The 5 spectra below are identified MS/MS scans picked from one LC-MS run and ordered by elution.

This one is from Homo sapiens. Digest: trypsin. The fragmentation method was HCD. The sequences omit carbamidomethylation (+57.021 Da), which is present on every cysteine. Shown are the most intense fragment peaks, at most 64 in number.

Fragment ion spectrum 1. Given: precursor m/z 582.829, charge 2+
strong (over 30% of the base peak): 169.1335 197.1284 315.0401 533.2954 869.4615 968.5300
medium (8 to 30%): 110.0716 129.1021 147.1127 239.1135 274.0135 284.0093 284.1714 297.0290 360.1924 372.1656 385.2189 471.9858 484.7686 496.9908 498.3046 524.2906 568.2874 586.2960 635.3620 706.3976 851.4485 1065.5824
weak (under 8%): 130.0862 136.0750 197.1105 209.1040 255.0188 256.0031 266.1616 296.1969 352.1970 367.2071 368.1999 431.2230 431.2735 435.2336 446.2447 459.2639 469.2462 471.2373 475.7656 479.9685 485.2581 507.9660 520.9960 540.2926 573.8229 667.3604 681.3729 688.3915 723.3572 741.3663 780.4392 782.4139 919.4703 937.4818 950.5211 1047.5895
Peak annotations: y1 147.1127 | y2 284.1714 | y3 385.2189 | y4 498.3046 | y5 635.3620 | y6 706.3976 | y7 869.4615 | y7^2 435.2336 | y8 968.5300 | y8^2 484.7686 | y9 1065.5824 | y9^2 533.2954 | b2 197.1284 | b3 296.1969 | b4 459.2639 | b6 667.3604 | b7 780.4392 | y1-18 129.1021 | y1-17 130.0862 | y2-18 266.1616 | y3-18 367.2071 | y6-18 688.3915 | y7-18 851.4485 | y8-18 950.5211 | y8-18^2 475.7656 | y9-18^2 524.2906 | a2 169.1335 | parent-18^2 573.8229 | internal AH 209.1040 | internal TH 239.1135 | internal HIT 352.1970 | internal PVY 360.1924 | internal YAH 372.1656 | internal VYAH 471.2373 | internal PVYAH 568.2874 | internal PVYAHI 681.3729 | H immonium 110.0716 | Y immonium 136.0750
Leading candidate: VPVYAHITHK, firm, 99%
Share of listed intensity explained: 78% | Bonds covered: 9 of 9 | From protein: DDB1- and CUL4-associated factor 12 (DCAF12, Q5T6F0) | Protein positions: 229-238 | Species: Homo sapiens

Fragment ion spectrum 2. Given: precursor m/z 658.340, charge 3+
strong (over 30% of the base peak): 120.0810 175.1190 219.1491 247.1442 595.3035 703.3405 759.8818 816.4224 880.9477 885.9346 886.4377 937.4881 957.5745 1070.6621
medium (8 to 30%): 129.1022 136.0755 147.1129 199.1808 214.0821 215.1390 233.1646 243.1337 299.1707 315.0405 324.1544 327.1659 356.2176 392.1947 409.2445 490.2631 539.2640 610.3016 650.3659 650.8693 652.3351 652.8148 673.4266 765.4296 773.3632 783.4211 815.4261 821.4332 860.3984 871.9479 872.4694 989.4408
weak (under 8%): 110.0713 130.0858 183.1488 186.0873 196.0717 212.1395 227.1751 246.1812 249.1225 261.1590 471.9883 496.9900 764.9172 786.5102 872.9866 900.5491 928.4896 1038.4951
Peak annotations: y1 175.1190 | y4 490.2631 | y7 815.4261 | y10^2 595.3035 | y11^2 652.8148 | y12^2 703.3405 | y13^2 759.8818 | y14^2 816.4224 | y15^2 880.9477 | y16^2 937.4881 | y15-18^2 871.9479 | y16-18^2 928.4896 | b3-18 324.1544 | parent-18^3 652.3351 | internal IEI 356.2176
Leading candidate: [+42.0106]-GIEILTDMSRPVELSDR, firm, 99%
Share of listed intensity explained: 40% | Bonds covered: 10 of 16 | From protein: T-complex protein 1 subunit delta (CCT4, P50991) | Protein positions: 144-160 | Species: Homo sapiens

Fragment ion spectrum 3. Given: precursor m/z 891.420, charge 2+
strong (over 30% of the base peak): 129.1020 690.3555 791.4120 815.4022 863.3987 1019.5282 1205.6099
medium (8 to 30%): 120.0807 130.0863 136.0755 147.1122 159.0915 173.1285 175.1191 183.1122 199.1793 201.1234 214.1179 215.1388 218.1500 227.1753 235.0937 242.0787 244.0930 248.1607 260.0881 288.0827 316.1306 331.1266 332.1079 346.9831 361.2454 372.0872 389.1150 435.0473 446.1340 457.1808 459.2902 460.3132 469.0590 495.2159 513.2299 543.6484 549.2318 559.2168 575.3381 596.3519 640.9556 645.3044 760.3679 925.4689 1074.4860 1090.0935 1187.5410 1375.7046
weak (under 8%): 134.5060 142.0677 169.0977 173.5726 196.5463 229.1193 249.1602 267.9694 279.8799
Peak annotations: y1 147.1122 | y2 248.1607 | y3 361.2454 | y4 460.3132 | y5 575.3381 | y6 690.3555 | y7 791.4120 | y9 1019.5282 | y10 1205.6099 | y12 1375.7046 | b3 260.0881 | y1-18 129.1020 | y1-17 130.0863 | b3-18 242.0787 | b4-18 389.1150 | b5-18 446.1340 | b6-64 513.2299 | b6-18 559.2168 | internal VT-28 173.1285 | internal VT-18 183.1122 | internal VT 201.1234 | internal LT 215.1388 | internal EV 229.1193 | internal WE 316.1306 | internal TDD 332.1079 | W immonium 159.0915
Leading candidate: DGSM[+15.9949]GLWEVTDDVLTK, firm, 99%
Share of listed intensity explained: 55% | Bonds covered: 11 of 15 | From protein: DDB1- and CUL4-associated factor 12 (DCAF12, Q5T6F0) | Protein positions: 204-219 | Species: Homo sapiens

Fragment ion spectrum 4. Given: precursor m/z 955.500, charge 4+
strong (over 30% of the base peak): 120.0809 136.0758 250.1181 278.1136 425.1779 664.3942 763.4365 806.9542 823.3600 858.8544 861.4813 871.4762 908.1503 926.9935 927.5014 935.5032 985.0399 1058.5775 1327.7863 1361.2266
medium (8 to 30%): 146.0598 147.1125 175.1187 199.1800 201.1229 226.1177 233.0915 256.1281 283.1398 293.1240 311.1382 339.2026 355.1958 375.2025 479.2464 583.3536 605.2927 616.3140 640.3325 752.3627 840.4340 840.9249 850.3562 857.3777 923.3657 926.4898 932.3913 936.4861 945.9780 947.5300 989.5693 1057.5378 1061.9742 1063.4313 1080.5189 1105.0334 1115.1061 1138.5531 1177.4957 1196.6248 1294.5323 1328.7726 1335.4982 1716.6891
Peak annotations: y1 175.1187 | y7 861.4813 | y8 989.5693 | y11 1327.7863 | y11^2 664.3942 | y13^2 763.4365 | y14^2 806.9542 | y15^2 871.4762 | y16^2 935.5032 | y17^2 985.0399 | y18^2 1058.5775 | y19^2 1115.1061 | y16-18^2 926.4898 | y16-17^2 926.9935 | b3-18 256.1281 | b4-18 355.1958 | b6-18 616.3140 | b10-18 1080.5189 | internal TV 201.1229 | internal PQ 226.1177 | internal PQI 339.2026 | internal NFI 375.2025 | internal PGSSYI 605.2927 | F immonium 120.0809 | Y immonium 136.0758 | y16-17^2 M+1 927.5014
Leading candidate: TATVNFITSYPGSSYIFVQESPTPQIKPEYLALR selected as M+1, good, 90%
Share of listed intensity explained: 55% | Bonds covered: 11 of 33 | From protein: Polynucleotide 5'-hydroxyl-kinase NOL9 (NOL9, Q5SY16) | Protein positions: 229-262 | Species: Homo sapiens

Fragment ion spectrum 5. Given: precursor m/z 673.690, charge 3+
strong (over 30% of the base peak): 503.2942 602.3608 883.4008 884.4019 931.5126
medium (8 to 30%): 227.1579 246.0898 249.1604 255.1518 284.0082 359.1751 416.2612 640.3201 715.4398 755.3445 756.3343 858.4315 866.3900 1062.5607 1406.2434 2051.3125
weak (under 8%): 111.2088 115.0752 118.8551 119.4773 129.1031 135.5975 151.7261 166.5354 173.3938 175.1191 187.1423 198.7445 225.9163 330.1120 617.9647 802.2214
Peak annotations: y1 175.1191 | y4 416.2612 | y5 503.2942 | y6 602.3608 | y7 715.4398 | y9 931.5126 | y10 1062.5607 | b2 246.0898 | b3 359.1751 | b8 858.4315
Leading candidate: MNISEVLAVMDTLVSVAAR, firm, 99%
Share of listed intensity explained: 53% | Bonds covered: 10 of 18 | From protein: Zinc finger ZZ-type and EF-hand domain-containing protein 1 (ZZEF1, O43149) | Protein positions: 924-942 | Species: Homo sapiens